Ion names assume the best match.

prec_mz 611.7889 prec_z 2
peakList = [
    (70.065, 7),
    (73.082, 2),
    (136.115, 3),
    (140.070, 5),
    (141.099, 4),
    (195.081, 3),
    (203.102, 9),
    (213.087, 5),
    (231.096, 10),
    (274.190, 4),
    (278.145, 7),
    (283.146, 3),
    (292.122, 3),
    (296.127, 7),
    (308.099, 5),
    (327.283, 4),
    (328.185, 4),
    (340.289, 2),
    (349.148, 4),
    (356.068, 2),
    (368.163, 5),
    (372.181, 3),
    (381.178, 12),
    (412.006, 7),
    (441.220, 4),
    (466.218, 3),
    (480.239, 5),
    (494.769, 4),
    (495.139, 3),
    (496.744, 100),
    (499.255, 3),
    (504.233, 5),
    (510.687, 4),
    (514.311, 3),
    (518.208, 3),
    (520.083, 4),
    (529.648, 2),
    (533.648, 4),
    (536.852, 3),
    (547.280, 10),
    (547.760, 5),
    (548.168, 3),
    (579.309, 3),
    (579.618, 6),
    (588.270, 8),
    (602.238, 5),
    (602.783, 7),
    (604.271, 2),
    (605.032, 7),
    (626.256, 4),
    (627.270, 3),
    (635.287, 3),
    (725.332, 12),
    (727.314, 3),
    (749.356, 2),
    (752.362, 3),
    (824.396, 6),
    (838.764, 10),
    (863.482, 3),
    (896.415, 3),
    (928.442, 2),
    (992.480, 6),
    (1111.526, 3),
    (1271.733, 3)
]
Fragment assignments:
| m/z | ion |
|---|---|
| 626.256 | y5 |
| 725.332 | y6 |
| 824.396 | y7 |
| 992.480 | y9 |
| 496.744 | y9++ |
| 231.096 | b2 |
| 213.087 | b2-H2O |
| 381.178 | b4-H2O |
| 480.239 | b5-H2O |
| 579.309 | b6-H2O |
| 203.102 | a2 |
| 602.783 | precursor-H2O++ |
| 70.065 | Imm-P |
First choice: ETPAVVC[Carbamidomethyl]FGDK
Posterior probability: 90%
Also possible: none found
Mods: carbamidomethylation on C7; Formula: C53H83N13O18S; Theoretical neutral mass: 1221.5700 Da; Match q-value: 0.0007; Protein match: Heat shock 70 kDa protein 15 (L484_026175, W9R6E1)

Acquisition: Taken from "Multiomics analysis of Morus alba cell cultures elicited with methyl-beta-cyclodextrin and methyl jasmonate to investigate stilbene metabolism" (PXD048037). Organism: Morus alba. Experimental condition: material: suspension culture cells; extract: total protein, phenol extraction, tryptic digest; time: 72 h. Enzymatic digestion was performed using trypsin. MS2 spectra: CID, acquired on 6550 iFunnel Q-TOF LC/MS.